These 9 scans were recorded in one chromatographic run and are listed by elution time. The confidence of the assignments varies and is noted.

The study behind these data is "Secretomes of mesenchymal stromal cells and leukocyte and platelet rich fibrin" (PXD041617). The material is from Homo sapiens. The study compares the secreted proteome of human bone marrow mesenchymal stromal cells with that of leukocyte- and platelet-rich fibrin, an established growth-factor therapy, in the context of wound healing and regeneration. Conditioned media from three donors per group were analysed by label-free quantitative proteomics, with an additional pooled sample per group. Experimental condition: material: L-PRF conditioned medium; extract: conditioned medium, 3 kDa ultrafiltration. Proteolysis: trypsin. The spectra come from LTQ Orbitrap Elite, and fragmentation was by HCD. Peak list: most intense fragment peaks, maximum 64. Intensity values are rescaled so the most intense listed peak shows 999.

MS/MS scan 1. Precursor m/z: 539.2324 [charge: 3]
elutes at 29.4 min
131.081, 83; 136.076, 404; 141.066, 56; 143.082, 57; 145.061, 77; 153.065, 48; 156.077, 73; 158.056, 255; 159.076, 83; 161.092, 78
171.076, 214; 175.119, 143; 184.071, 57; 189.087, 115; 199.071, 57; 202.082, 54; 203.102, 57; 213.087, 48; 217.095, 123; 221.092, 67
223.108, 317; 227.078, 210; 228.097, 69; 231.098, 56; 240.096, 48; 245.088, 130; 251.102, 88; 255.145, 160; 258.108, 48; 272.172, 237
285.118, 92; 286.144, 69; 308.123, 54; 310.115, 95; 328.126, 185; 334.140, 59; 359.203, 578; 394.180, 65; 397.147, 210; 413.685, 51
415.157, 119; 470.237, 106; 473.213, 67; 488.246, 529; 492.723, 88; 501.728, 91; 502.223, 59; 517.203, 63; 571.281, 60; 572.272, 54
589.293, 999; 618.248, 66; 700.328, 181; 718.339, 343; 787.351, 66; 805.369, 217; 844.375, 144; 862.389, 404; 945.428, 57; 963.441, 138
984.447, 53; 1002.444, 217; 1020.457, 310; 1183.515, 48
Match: [Carbamyl]-GGSTSYGTGSETESPR
How sure: probable
Bonds covered: 13 of 15
Protein: Fibrinogen alpha chain (FGA, P02671)
Position in protein: 272-287
Interpreted peaks:
131.081, 83 "int GT-CO"; 136.076, 404 "imm. Y"; 141.066, 56 "int GT-H2O"; 143.082, 57 "unassigned"; 145.061, 77 "int GS"; 153.065, 48 "unassigned"; 156.077, 73 "unassigned"; 158.056, 255 "b2"; 159.076, 83 "int GT"; 161.092, 78 "int ST-CO"
171.076, 214 "int ST-H2O"; 175.119, 143 "y1"; 184.071, 57 "unassigned"; 189.087, 115 "int ST"; 199.071, 57 "unassigned"; 202.082, 54 "unassigned"; 203.102, 57 "int ET-CO"; 213.087, 48 "int ET-H2O"; 217.095, 123 "a3"; 221.092, 67 "int YG"
223.108, 317 "int SY-CO"; 227.078, 210 "b3-H2O"; 228.097, 69 "unassigned"; 231.098, 56 "int ET"; 240.096, 48 "unassigned"; 245.088, 130 "b3"; 251.102, 88 "int SY"; 255.145, 160 "y2-NH3"; 258.108, 48 "unassigned"; 272.172, 237 "y2"
285.118, 92 "unassigned"; 286.144, 69 "y5-H2O++"; 308.123, 54 "int SYG"; 310.115, 95 "unassigned"; 328.126, 185 "b4-H2O"; 334.140, 59 "unassigned"; 359.203, 578 "y3"; 394.180, 65 "y7-H2O++"; 397.147, 210 "unassigned"; 413.685, 51 "unassigned"
415.157, 119 "b5-H2O"; 470.237, 106 "y4-H2O"; 473.213, 67 "y9-H2O++"; 488.246, 529 "y4"; 492.723, 88 "unassigned"; 501.728, 91 "y10-H2O++"; 502.223, 59 "y10-NH3++"; 517.203, 63 "unassigned"; 571.281, 60 "y5-H2O"; 572.272, 54 "y5-NH3"
589.293, 999 "y5"; 618.248, 66 "unassigned"; 700.328, 181 "y6-H2O"; 718.339, 343 "y6"; 787.351, 66 "y7-H2O"; 805.369, 217 "y7"; 844.375, 144 "y8-H2O"; 862.389, 404 "y8"; 945.428, 57 "y9-H2O"; 963.441, 138 "y9"
984.447, 53 "unassigned"; 1002.444, 217 "y10-H2O"; 1020.457, 310 "y10"; 1183.515, 48 "y11"

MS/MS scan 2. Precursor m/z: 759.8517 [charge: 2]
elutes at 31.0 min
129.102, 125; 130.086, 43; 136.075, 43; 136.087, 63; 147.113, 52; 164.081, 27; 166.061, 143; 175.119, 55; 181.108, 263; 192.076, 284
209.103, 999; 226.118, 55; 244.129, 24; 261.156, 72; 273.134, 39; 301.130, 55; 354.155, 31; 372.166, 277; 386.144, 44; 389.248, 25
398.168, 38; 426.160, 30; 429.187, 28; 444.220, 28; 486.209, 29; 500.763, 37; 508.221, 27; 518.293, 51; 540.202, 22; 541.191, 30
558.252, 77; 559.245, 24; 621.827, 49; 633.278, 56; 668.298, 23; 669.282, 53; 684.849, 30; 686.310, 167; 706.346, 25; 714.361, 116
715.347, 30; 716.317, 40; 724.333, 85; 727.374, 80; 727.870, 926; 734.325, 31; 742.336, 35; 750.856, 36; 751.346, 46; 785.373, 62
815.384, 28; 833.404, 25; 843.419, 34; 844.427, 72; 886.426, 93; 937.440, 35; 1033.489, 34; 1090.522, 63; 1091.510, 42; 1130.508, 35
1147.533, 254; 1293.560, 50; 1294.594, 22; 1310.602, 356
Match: AHYGGFTVQN[Ammonia-loss]EANK
How sure: uncertain
Other possibilities: AHYGGFTVQNEAN[Ammonia-loss]K - outside chance; AHYGGFTVQ[Ammonia-loss]NEANK - outside chance
Interpreted peaks, taking the likeliest candidate:
129.102, 125 "y1-H2O"; 130.086, 43 "y1-NH3"; 136.075, 43 "imm. Y"; 136.087, 63 "unassigned"; 147.113, 52 "y1"; 164.081, 27 "unassigned"; 166.061, 143 "unassigned"; 175.119, 55 "unassigned"; 181.108, 263 "a2"; 192.076, 284 "unassigned"
209.103, 999 "b2"; 226.118, 55 "unassigned"; 244.129, 24 "y2-NH3"; 261.156, 72 "y2"; 273.134, 39 "int HY-CO"; 301.130, 55 "int HY"; 354.155, 31 "b3-H2O"; 372.166, 277 "b3"; 386.144, 44 "unassigned"; 389.248, 25 "unassigned"
398.168, 38 "unassigned"; 426.160, 30 "int QN[Ammonia-loss]EA"; 429.187, 28 "b4"; 444.220, 28 "unassigned"; 486.209, 29 "b5"; 500.763, 37 "unassigned"; 508.221, 27 "unassigned"; 518.293, 51 "unassigned"; 540.202, 22 "unassigned"; 541.191, 30 "unassigned"
558.252, 77 "y5"; 559.245, 24 "unassigned"; 621.827, 49 "unassigned"; 633.278, 56 "b6"; 668.298, 23 "y6-H2O"; 669.282, 53 "y6-NH3"; 684.849, 30 "unassigned"; 686.310, 167 "y6"; 706.346, 25 "unassigned"; 714.361, 116 "unassigned"
715.347, 30 "unassigned"; 716.317, 40 "b7-H2O"; 724.333, 85 "y13++"; 727.374, 80 "unassigned"; 727.870, 926 "unassigned"; 734.325, 31 "b7"; 742.336, 35 "unassigned"; 750.856, 36 "unassigned"; 751.346, 46 "prec-NH3++"; 785.373, 62 "y7"
815.384, 28 "b8-H2O"; 833.404, 25 "unassigned"; 843.419, 34 "unassigned"; 844.427, 72 "unassigned"; 886.426, 93 "y8"; 937.440, 35 "unassigned"; 1033.489, 34 "y9"; 1090.522, 63 "y10"; 1091.510, 42 "unassigned"; 1130.508, 35 "y11-NH3"
1147.533, 254 "y11"; 1293.560, 50 "unassigned"; 1294.594, 22 "unassigned"; 1310.602, 356 "y12"

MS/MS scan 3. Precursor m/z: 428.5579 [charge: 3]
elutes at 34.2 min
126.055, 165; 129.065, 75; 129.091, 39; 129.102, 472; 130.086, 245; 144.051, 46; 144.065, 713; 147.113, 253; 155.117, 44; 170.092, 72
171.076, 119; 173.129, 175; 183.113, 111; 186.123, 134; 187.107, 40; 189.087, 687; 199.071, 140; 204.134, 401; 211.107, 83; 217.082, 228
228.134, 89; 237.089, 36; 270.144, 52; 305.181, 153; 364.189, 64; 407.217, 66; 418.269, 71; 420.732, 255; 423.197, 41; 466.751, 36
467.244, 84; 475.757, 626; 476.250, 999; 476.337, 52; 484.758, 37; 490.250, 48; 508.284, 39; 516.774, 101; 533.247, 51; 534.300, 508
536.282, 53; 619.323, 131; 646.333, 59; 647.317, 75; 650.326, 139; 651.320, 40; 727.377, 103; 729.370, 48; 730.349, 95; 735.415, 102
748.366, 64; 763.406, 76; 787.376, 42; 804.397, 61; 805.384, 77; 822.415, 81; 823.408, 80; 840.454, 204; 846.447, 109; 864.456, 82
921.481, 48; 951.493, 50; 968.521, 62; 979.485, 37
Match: DTVQIH[Carbamidomethyl]DITGK
How sure: favoured
Other possibilities: DTVQIHD[Carbamidomethyl]ITGK - outside chance
Interpreted peaks, taking the likeliest candidate:
126.055, 165 "unassigned"; 129.065, 75 "unassigned"; 129.091, 39 "unassigned"; 129.102, 472 "y1-H2O"; 130.086, 245 "y1-NH3"; 144.051, 46 "unassigned"; 144.065, 713 "unassigned"; 147.113, 253 "y1"; 155.117, 44 "unassigned"; 170.092, 72 "unassigned"
171.076, 119 "unassigned"; 173.129, 175 "unassigned"; 183.113, 111 "unassigned"; 186.123, 134 "y2-H2O"; 187.107, 40 "y2-NH3"; 189.087, 687 "a2"; 199.071, 140 "b2-H2O"; 204.134, 401 "y2"; 211.107, 83 "unassigned"; 217.082, 228 "b2"
228.134, 89 "int VQ"; 237.089, 36 "unassigned"; 270.144, 52 "unassigned"; 305.181, 153 "y3"; 364.189, 64 "y6++"; 407.217, 66 "unassigned"; 418.269, 71 "y4"; 420.732, 255 "y7++"; 423.197, 41 "int IH[Carbamidomethyl]D"; 466.751, 36 "unassigned"
467.244, 84 "unassigned"; 475.757, 626 "y8-H2O++"; 476.250, 999 "y8-NH3++"; 476.337, 52 "unassigned"; 484.758, 37 "y8++"; 490.250, 48 "b8++"; 508.284, 39 "unassigned"; 516.774, 101 "unassigned"; 533.247, 51 "unassigned"; 534.300, 508 "y9++"
536.282, 53 "int IH[Carbamidomethyl]DI"; 619.323, 131 "unassigned"; 646.333, 59 "unassigned"; 647.317, 75 "unassigned"; 650.326, 139 "unassigned"; 651.320, 40 "unassigned"; 727.377, 103 "y6"; 729.370, 48 "unassigned"; 730.349, 95 "unassigned"; 735.415, 102 "unassigned"
748.366, 64 "unassigned"; 763.406, 76 "unassigned"; 787.376, 42 "unassigned"; 804.397, 61 "unassigned"; 805.384, 77 "unassigned"; 822.415, 81 "unassigned"; 823.408, 80 "unassigned"; 840.454, 204 "y7"; 846.447, 109 "unassigned"; 864.456, 82 "unassigned"
921.481, 48 "unassigned"; 951.493, 50 "y8-NH3"; 968.521, 62 "y8"; 979.485, 37 "b8"

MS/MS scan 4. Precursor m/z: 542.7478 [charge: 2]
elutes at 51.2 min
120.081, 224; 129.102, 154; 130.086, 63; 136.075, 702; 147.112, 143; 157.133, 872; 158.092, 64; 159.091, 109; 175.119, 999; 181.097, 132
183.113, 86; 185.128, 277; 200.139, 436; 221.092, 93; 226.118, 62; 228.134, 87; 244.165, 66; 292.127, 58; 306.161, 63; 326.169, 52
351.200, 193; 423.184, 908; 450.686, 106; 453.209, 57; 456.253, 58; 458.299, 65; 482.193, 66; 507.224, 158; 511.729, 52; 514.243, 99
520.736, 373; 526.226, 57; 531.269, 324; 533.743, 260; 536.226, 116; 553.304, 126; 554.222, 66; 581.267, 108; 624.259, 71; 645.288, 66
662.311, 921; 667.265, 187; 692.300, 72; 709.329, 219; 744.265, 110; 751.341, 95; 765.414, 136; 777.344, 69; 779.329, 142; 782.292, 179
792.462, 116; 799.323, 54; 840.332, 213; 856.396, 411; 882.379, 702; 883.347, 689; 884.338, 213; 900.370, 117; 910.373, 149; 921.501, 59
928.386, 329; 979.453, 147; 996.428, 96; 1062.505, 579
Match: ALTDMPQMR with a sodium ion in place of a proton (+21.982 Da) (unlocalised)
How sure: probable
Protein: Fibrinogen alpha chain (FGA, P02671)
Position in protein: 250-258
Interpreted peaks:
120.081, 224 "unassigned"; 129.102, 154 "unassigned"; 130.086, 63 "unassigned"; 136.075, 702 "unassigned"; 147.112, 143 "unassigned"; 157.133, 872 "a2"; 158.092, 64 "y1-NH3"; 159.091, 109 "unassigned"; 175.119, 999 "y1"; 181.097, 132 "unassigned"
183.113, 86 "unassigned"; 185.128, 277 "b2"; 200.139, 436 "unassigned"; 221.092, 93 "unassigned"; 226.118, 62 "int PQ"; 228.134, 87 "unassigned"; 244.165, 66 "unassigned"; 292.127, 58 "unassigned"; 306.161, 63 "y2"; 326.169, 52 "unassigned"
351.200, 193 "unassigned"; 423.184, 908 "b4"; 450.686, 106 "y7++"; 453.209, 57 "unassigned"; 456.253, 58 "unassigned"; 458.299, 65 "unassigned"; 482.193, 66 "unassigned"; 507.224, 158 "y8++"; 511.729, 52 "unassigned"; 514.243, 99 "y4-NH3"
520.736, 373 "unassigned"; 526.226, 57 "a5"; 531.269, 324 "y4"; 533.743, 260 "prec-H2O++"; 536.226, 116 "unassigned"; 553.304, 126 "unassigned"; 554.222, 66 "b5"; 581.267, 108 "unassigned"; 624.259, 71 "unassigned"; 645.288, 66 "y5-NH3"
662.311, 921 "y5"; 667.265, 187 "unassigned"; 692.300, 72 "unassigned"; 709.329, 219 "unassigned"; 744.265, 110 "unassigned"; 751.341, 95 "a7"; 765.414, 136 "unassigned"; 777.344, 69 "unassigned"; 779.329, 142 "b7"; 782.292, 179 "y6-NH3"
792.462, 116 "unassigned"; 799.323, 54 "y6"; 840.332, 213 "unassigned"; 856.396, 411 "unassigned"; 882.379, 702 "a8"; 883.347, 689 "y7-NH3"; 884.338, 213 "unassigned"; 900.370, 117 "y7"; 910.373, 149 "b8"; 921.501, 59 "unassigned"
928.386, 329 "unassigned"; 979.453, 147 "unassigned"; 996.428, 96 "y8-NH3"; 1062.505, 579 "unassigned"

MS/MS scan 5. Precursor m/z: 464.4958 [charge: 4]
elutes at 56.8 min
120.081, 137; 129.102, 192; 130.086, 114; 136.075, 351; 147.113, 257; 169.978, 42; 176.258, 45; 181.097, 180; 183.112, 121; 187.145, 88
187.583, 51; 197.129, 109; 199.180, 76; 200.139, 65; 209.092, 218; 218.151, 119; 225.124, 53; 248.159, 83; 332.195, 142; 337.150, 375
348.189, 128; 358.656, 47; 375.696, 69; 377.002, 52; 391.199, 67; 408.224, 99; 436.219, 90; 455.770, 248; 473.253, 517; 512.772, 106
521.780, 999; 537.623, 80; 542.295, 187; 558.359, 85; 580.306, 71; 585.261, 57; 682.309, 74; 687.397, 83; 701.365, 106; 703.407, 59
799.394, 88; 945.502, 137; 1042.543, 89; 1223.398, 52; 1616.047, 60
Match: [Glu->pyro-Glu]-EPQVYTLPPSRDELTK
How sure: outside chance
Interpreted peaks:
120.081, 137 "unassigned"; 129.102, 192 "y1-H2O"; 130.086, 114 "y1-NH3"; 136.075, 351 "imm. Y"; 147.113, 257 "y1"; 169.978, 42 "unassigned"; 176.258, 45 "unassigned"; 181.097, 180 "a2"; 183.112, 121 "unassigned"; 187.145, 88 "unassigned"
187.583, 51 "unassigned"; 197.129, 109 "unassigned"; 199.180, 76 "unassigned"; 200.139, 65 "unassigned"; 209.092, 218 "b2"; 218.151, 119 "unassigned"; 225.124, 53 "unassigned"; 248.159, 83 "y2"; 332.195, 142 "unassigned"; 337.150, 375 "b3"
348.189, 128 "y9+++"; 358.656, 47 "unassigned"; 375.696, 69 "unassigned"; 377.002, 52 "unassigned"; 391.199, 67 "int QVY"; 408.224, 99 "a4"; 436.219, 90 "b4"; 455.770, 248 "unassigned"; 473.253, 517 "y8++"; 512.772, 106 "y9-H2O++"
521.780, 999 "y9++"; 537.623, 80 "unassigned"; 542.295, 187 "unassigned"; 558.359, 85 "unassigned"; 580.306, 71 "unassigned"; 585.261, 57 "int PSRDE"; 682.309, 74 "unassigned"; 687.397, 83 "unassigned"; 701.365, 106 "y12-H2O++"; 703.407, 59 "unassigned"
799.394, 88 "unassigned"; 945.502, 137 "y8"; 1042.543, 89 "y9"; 1223.398, 52 "unassigned"; 1616.047, 60 "unassigned"

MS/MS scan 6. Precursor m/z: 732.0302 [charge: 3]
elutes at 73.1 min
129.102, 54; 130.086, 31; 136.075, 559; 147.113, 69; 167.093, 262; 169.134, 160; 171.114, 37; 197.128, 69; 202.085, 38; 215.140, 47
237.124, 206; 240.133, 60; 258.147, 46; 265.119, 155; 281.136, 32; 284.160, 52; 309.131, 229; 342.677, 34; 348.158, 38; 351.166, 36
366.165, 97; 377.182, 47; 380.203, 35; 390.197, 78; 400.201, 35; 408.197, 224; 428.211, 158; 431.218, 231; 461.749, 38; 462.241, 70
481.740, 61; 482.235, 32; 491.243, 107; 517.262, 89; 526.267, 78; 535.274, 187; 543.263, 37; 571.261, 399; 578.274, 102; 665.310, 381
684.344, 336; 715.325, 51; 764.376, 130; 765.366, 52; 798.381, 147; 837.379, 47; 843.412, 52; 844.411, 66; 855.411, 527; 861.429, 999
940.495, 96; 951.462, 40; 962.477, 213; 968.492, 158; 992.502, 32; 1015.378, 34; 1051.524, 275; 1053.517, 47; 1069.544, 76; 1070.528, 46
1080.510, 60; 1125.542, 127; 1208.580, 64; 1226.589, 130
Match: H[Carbamidomethyl]NVYINGITYTPVSSTNEK
How sure: uncertain
Other possibilities: [Carbamidomethyl]-HNVYINGITYTPVSSTNEK - outside chance
Interpreted peaks, taking the likeliest candidate:
129.102, 54 "y1-H2O"; 130.086, 31 "y1-NH3"; 136.075, 559 "imm. Y"; 147.113, 69 "y1"; 167.093, 262 "a1"; 169.134, 160 "int PV-CO"; 171.114, 37 "int GI"; 197.128, 69 "int PV"; 202.085, 38 "unassigned"; 215.140, 47 "int IT"
237.124, 206 "y4-H2O++"; 240.133, 60 "unassigned"; 258.147, 46 "y2-H2O"; 265.119, 155 "int TY"; 281.136, 32 "a2"; 284.160, 52 "int PVS"; 309.131, 229 "b2"; 342.677, 34 "b5++"; 348.158, 38 "unassigned"; 351.166, 36 "unassigned"
366.165, 97 "int TYT"; 377.182, 47 "int NVY"; 380.203, 35 "a3"; 390.197, 78 "y3"; 400.201, 35 "unassigned"; 408.197, 224 "b3"; 428.211, 158 "b7++"; 431.218, 231 "y8++"; 461.749, 38 "unassigned"; 462.241, 70 "unassigned"
481.740, 61 "y9++"; 482.235, 32 "unassigned"; 491.243, 107 "y4"; 517.262, 89 "unassigned"; 526.267, 78 "b9-H2O++"; 535.274, 187 "b9++"; 543.263, 37 "a4"; 571.261, 399 "b4"; 578.274, 102 "y5"; 665.310, 381 "y6"
684.344, 336 "b5"; 715.325, 51 "unassigned"; 764.376, 130 "y7"; 765.366, 52 "unassigned"; 798.381, 147 "b6"; 837.379, 47 "unassigned"; 843.412, 52 "y8-H2O"; 844.411, 66 "y8-NH3"; 855.411, 527 "b7"; 861.429, 999 "y8"
940.495, 96 "a8"; 951.462, 40 "b8-NH3"; 962.477, 213 "y9"; 968.492, 158 "b8"; 992.502, 32 "unassigned"; 1015.378, 34 "unassigned"; 1051.524, 275 "b9-H2O"; 1053.517, 47 "unassigned"; 1069.544, 76 "b9"; 1070.528, 46 "unassigned"
1080.510, 60 "unassigned"; 1125.542, 127 "y10"; 1208.580, 64 "y11-H2O"; 1226.589, 130 "y11"

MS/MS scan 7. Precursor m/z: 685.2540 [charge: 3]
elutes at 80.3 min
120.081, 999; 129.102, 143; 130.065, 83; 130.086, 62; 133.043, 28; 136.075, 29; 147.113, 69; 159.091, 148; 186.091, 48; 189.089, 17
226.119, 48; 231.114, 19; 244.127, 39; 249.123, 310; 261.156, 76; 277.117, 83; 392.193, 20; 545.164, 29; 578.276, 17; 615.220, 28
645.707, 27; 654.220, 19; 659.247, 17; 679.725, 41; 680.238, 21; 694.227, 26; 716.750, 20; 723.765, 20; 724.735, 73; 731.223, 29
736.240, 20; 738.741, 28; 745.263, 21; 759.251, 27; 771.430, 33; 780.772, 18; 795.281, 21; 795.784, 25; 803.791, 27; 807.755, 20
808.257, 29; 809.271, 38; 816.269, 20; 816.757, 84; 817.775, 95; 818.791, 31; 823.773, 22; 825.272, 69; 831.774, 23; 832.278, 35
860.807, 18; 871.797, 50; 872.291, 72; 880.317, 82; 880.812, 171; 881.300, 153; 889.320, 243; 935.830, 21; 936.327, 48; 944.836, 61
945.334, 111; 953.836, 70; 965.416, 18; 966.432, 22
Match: FEGNC[Carbamidomethyl]AEQDGSGWWMNK and a calcium ion in place of two protons (+37.947 Da), position not fixed by the fragments
How sure: probable
Protein: Fibrinogen gamma chain (FGG, P02679)
Position in protein: 348-364
Interpreted peaks:
120.081, 999 "imm. F"; 129.102, 143 "y1-H2O"; 130.065, 83 "unassigned"; 130.086, 62 "y1-NH3"; 133.043, 28 "imm. C(cam)"; 136.075, 29 "unassigned"; 147.113, 69 "y1"; 159.091, 148 "imm. W"; 186.091, 48 "unassigned"; 189.089, 17 "unassigned"
226.119, 48 "unassigned"; 231.114, 19 "unassigned"; 244.127, 39 "y2-NH3"; 249.123, 310 "a2"; 261.156, 76 "y2"; 277.117, 83 "b2"; 392.193, 20 "y3"; 545.164, 29 "unassigned"; 578.276, 17 "y4"; 615.220, 28 "unassigned"
645.707, 27 "unassigned"; 654.220, 19 "unassigned"; 659.247, 17 "unassigned"; 679.725, 41 "unassigned"; 680.238, 21 "unassigned"; 694.227, 26 "unassigned"; 716.750, 20 "unassigned"; 723.765, 20 "y12++"; 724.735, 73 "unassigned"; 731.223, 29 "unassigned"
736.240, 20 "unassigned"; 738.741, 28 "unassigned"; 745.263, 21 "unassigned"; 759.251, 27 "unassigned"; 771.430, 33 "unassigned"; 780.772, 18 "unassigned"; 795.281, 21 "y13-NH3++"; 795.784, 25 "y13-NH3++ iso1"; 803.791, 27 "y13++"; 807.755, 20 "unassigned"
808.257, 29 "unassigned"; 809.271, 38 "unassigned"; 816.269, 20 "unassigned"; 816.757, 84 "unassigned"; 817.775, 95 "unassigned"; 818.791, 31 "unassigned"; 823.773, 22 "unassigned"; 825.272, 69 "unassigned"; 831.774, 23 "unassigned"; 832.278, 35 "unassigned"
860.807, 18 "y14++"; 871.797, 50 "unassigned"; 872.291, 72 "unassigned"; 880.317, 82 "y15-H2O++"; 880.812, 171 "y15-NH3++"; 881.300, 153 "unassigned"; 889.320, 243 "y15++"; 935.830, 21 "unassigned"; 936.327, 48 "unassigned"; 944.836, 61 "y16-H2O++"
945.334, 111 "y16-NH3++"; 953.836, 70 "y16++"; 965.416, 18 "y8"; 966.432, 22 "unassigned"

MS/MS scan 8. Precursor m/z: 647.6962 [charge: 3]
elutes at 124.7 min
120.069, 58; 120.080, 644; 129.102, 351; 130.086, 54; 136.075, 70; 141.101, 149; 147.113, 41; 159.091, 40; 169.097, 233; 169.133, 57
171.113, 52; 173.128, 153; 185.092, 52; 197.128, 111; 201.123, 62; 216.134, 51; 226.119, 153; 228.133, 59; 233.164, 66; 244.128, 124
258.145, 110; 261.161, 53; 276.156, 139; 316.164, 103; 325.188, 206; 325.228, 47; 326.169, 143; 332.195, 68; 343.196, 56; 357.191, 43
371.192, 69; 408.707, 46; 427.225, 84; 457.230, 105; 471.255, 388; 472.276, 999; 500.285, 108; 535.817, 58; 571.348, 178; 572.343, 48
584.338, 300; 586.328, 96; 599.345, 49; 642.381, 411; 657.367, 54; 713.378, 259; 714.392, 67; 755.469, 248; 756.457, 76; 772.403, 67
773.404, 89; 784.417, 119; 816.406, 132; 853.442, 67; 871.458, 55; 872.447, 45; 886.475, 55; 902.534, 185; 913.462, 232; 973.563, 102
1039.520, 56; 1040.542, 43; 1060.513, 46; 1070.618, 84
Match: [Carbamidomethyl]-VSVQLEASPAFLAVPVEK
How sure: favoured
Interpreted peaks:
120.069, 58 "unassigned"; 120.080, 644 "imm. F"; 129.102, 351 "a1"; 130.086, 54 "y1-NH3"; 136.075, 70 "unassigned"; 141.101, 149 "int PA-CO"; 147.113, 41 "y1"; 159.091, 40 "unassigned"; 169.097, 233 "int PA"; 169.133, 57 "int VP-CO"
171.113, 52 "int AV"; 173.128, 153 "unassigned"; 185.092, 52 "int SP"; 197.128, 111 "int VP"; 201.123, 62 "unassigned"; 216.134, 51 "a2"; 226.119, 153 "b2-H2O"; 228.133, 59 "int VQ"; 233.164, 66 "int FL-CO"; 244.128, 124 "b2"
258.145, 110 "y2-H2O"; 261.161, 53 "int FL"; 276.156, 139 "y2"; 316.164, 103 "int PAF"; 325.188, 206 "b3-H2O"; 325.228, 47 "unassigned"; 326.169, 143 "int PVE"; 332.195, 68 "int AFL"; 343.196, 56 "b3"; 357.191, 43 "unassigned"
371.192, 69 "int QLE"; 408.707, 46 "unassigned"; 427.225, 84 "unassigned"; 457.230, 105 "unassigned"; 471.255, 388 "b4"; 472.276, 999 "y4"; 500.285, 108 "int PAFLA"; 535.817, 58 "y10++"; 571.348, 178 "y5"; 572.343, 48 "unassigned"
584.338, 300 "b5"; 586.328, 96 "unassigned"; 599.345, 49 "unassigned"; 642.381, 411 "y6"; 657.367, 54 "unassigned"; 713.378, 259 "b6"; 714.392, 67 "unassigned"; 755.469, 248 "y7"; 756.457, 76 "unassigned"; 772.403, 67 "unassigned"
773.404, 89 "unassigned"; 784.417, 119 "b7"; 816.406, 132 "unassigned"; 853.442, 67 "b8-H2O"; 871.458, 55 "b8"; 872.447, 45 "unassigned"; 886.475, 55 "unassigned"; 902.534, 185 "y8"; 913.462, 232 "unassigned"; 973.563, 102 "y9"
1039.520, 56 "unassigned"; 1040.542, 43 "unassigned"; 1060.513, 46 "unassigned"; 1070.618, 84 "y10"

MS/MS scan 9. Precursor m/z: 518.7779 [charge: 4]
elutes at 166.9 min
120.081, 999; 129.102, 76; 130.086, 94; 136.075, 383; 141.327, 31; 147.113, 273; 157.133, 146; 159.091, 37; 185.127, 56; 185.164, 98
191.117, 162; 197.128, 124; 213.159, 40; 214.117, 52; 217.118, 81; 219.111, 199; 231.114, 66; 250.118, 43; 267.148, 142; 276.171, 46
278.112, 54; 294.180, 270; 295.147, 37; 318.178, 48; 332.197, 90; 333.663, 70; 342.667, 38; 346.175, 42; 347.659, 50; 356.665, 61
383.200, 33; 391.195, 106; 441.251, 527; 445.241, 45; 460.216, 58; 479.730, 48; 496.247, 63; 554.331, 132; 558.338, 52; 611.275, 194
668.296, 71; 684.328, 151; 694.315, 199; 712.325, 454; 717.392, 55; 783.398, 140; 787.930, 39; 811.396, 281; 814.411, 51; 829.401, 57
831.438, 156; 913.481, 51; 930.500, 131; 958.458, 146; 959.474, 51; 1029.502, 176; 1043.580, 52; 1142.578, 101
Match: [Glu->pyro-Glu]-ELDRDTVFALVNYIFFK
How sure: favoured
Interpreted peaks:
120.081, 999 "imm. F"; 129.102, 76 "y1-H2O"; 130.086, 94 "y1-NH3"; 136.075, 383 "imm. Y"; 141.327, 31 "unassigned"; 147.113, 273 "y1"; 157.133, 146 "int AL-CO"; 159.091, 37 "unassigned"; 185.127, 56 "int AL"; 185.164, 98 "int LV-CO"
191.117, 162 "int FA-CO"; 197.128, 124 "a2"; 213.159, 40 "int LV"; 214.117, 52 "int VN"; 217.118, 81 "unassigned"; 219.111, 199 "int FA"; 231.114, 66 "unassigned"; 250.118, 43 "int NY-CO"; 267.148, 142 "unassigned"; 276.171, 46 "y2-H2O"
278.112, 54 "int NY"; 294.180, 270 "y2"; 295.147, 37 "unassigned"; 318.178, 48 "int VFA"; 332.197, 90 "int FAL"; 333.663, 70 "unassigned"; 342.667, 38 "unassigned"; 346.175, 42 "unassigned"; 347.659, 50 "b6-H2O++"; 356.665, 61 "b6++"
383.200, 33 "unassigned"; 391.195, 106 "int NYI"; 441.251, 527 "y3"; 445.241, 45 "unassigned"; 460.216, 58 "unassigned"; 479.730, 48 "b8++"; 496.247, 63 "b4"; 554.331, 132 "y4"; 558.338, 52 "unassigned"; 611.275, 194 "b5"
668.296, 71 "unassigned"; 684.328, 151 "a6"; 694.315, 199 "b6-H2O"; 712.325, 454 "b6"; 717.392, 55 "y5"; 783.398, 140 "a7"; 787.930, 39 "unassigned"; 811.396, 281 "b7"; 814.411, 51 "y6-NH3"; 829.401, 57 "unassigned"
831.438, 156 "y6"; 913.481, 51 "y7-NH3"; 930.500, 131 "y7"; 958.458, 146 "b8"; 959.474, 51 "unassigned"; 1029.502, 176 "b9"; 1043.580, 52 "y8"; 1142.578, 101 "b10"